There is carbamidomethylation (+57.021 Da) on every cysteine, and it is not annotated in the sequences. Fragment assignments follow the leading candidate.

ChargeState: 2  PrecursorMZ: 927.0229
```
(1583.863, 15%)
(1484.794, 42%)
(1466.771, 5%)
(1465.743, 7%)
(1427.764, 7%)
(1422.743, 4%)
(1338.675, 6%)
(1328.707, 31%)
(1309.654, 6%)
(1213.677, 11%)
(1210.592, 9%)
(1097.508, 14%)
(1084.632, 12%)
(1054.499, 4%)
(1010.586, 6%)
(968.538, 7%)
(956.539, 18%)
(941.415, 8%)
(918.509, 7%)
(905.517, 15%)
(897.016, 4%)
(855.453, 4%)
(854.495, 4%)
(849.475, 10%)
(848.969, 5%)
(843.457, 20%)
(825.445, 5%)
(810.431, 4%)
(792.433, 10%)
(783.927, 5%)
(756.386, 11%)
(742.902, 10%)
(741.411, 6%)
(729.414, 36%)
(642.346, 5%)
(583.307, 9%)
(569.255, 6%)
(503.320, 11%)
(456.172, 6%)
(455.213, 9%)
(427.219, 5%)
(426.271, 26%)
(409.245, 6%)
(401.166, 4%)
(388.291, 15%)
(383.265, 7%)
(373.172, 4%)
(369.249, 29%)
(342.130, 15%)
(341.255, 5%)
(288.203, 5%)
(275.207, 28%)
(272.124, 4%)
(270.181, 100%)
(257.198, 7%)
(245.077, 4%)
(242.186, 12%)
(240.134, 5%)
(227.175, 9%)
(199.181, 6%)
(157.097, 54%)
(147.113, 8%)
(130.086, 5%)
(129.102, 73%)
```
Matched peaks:
y1: 147.113
y2: 275.207
y3: 388.291
y4: 503.320
y6: 729.414
y7: 843.457
y8: 956.539
y9: 1084.632
y10: 1213.677
y11: 1328.707
y12: 1427.764
y13: 1484.794
y13 2+: 742.902
y14: 1583.863
y14 2+: 792.433
y15 2+: 848.969
b1: 157.097
b2: 270.181
b3: 369.249
b4: 426.271
b9: 1010.586
b13: 1465.743
y1-NH3: 130.086
y2-H2O: 257.198
y7-H2O: 825.445
y13-H2O: 1466.771
y14-NH3 2+: 783.927
a1: 129.102
a2: 242.186
a3: 341.255
p-NH3 2+: 918.509
int(DE): 245.077
int(GVD): 272.124
int(PED): 342.130
int(DEK): 373.172
int(GVDE): 401.166
int(PEDI): 455.213
int(NPED): 456.172
int(PEDIK): 583.307
y15 2+ isotope: 849.475
Interpretation: (carb)-LLVGVDEKLNPEDIKK
Confidence: firm, 99%
Other candidates: none close
Monoisotopic mass: 1852.0306 Da
Taxon: Homo sapiens
Residues the ladder does not order: P11-E12

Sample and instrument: The sample under study is from Homo sapiens. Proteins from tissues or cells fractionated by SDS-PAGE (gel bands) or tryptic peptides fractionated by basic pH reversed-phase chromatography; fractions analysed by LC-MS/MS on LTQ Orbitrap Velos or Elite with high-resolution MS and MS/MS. Conditions of this sample: clinical group: histologically normal; time: fetal; material: testis; extract: basic reversed-phase peptide fractionation; method: basic reversed-phase fractionation, LTQ Orbitrap Elite; fraction: 06. Digestion: trypsin. The method of fragmentation was HCD.